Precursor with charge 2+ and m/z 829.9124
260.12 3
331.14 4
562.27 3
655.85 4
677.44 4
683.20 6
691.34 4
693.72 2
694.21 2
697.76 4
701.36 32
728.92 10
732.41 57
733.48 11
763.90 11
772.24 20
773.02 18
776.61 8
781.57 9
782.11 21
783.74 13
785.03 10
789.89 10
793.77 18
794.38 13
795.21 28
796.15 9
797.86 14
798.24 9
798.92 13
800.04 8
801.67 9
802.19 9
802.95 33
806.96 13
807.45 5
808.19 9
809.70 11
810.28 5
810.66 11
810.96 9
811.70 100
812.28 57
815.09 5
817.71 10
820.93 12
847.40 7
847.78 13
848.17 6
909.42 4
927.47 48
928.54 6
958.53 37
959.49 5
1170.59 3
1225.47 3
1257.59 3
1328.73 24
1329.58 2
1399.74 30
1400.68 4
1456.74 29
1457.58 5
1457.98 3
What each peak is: 260.12 y3, 331.14 y4, 562.27 b2, 683.20 y8-H2O, 701.36 y8, 732.41 b4, 733.48 b4 M+1, 820.93 precursor-H2O 2+, 909.42 y10-H2O, 927.47 y10, 928.54 y10 M+1, 958.53 b6, 959.49 b6 M+1, 1170.59 b8, 1225.47 y13, 1257.59 b9, 1328.73 b10, 1329.58 b10 M+1, 1399.74 b11, 1400.68 b11 M+1, 1456.74 b12, 1457.58 b12 M+1
Top hit: (+304.21)-EQGLPEPDSAAGPS 99%
Mods: a TMTpro tag on the N-terminus
Molecular formula: C64[13C]7H112N16[15N]2O27
Theoretical neutral mass: 1657.8120 Da
Error: -1.0 ppm
Explained intensity: 36%
Backbone bonds with an ion: 9 of 13
Protein: Uncharacterized protein (KY5_6096, A0A291QI10)
Location: 147-160
Protein's organism: Streptomyces formicae
Neutral mass: 1657.810 Da

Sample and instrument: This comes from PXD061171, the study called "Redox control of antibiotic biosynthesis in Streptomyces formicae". Sample organism: Streptomyces formicae. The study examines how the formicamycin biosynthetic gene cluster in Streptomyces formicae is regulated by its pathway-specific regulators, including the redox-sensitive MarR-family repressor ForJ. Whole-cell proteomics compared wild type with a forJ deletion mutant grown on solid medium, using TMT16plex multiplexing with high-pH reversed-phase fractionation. Experimental condition: material: whole-cell biomass; medium: SFM agar; time: 5 days growth. Protein cleavage by trypsin. Instrument used: Orbitrap Eclipse. Fragmentation used: CID. The fragment scans are low resolution (about ±0.5 m/z).